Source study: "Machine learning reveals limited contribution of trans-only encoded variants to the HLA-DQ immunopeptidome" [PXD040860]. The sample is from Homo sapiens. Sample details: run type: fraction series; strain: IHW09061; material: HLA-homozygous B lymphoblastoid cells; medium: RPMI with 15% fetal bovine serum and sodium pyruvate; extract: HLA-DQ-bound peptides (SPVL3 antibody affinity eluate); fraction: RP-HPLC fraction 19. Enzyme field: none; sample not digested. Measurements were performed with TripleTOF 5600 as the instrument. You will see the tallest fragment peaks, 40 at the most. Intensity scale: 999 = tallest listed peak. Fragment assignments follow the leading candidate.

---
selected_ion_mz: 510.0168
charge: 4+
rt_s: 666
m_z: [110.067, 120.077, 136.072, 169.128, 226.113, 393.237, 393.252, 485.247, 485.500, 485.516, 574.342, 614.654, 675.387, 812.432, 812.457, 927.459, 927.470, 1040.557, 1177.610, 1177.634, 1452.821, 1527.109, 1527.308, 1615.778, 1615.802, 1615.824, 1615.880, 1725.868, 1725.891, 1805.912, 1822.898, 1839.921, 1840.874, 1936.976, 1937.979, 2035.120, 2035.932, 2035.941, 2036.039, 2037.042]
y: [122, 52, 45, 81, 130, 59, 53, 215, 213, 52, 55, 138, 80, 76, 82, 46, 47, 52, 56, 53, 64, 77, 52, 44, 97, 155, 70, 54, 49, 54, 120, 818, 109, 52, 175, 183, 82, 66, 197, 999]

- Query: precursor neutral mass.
  The m/z less the proton mass (1.00728), all multiplied by 4, is 2036.038 Da.

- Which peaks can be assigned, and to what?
  169.128: a2, 485.247: y16++++, 485.500: y16++++ 13C, 574.342: y5, 675.387: y6, 812.432: y7, 927.459: y8, 1040.557: y9, 1177.610: y10, 1615.802: y13, 1725.868: y14-H2O, 1822.898: y15-H2O, 1840.874: y15, 1937.979: y16, 2037.042: precursor

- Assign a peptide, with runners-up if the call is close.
  VPPQYFQHLDHTGKRVD [0.99]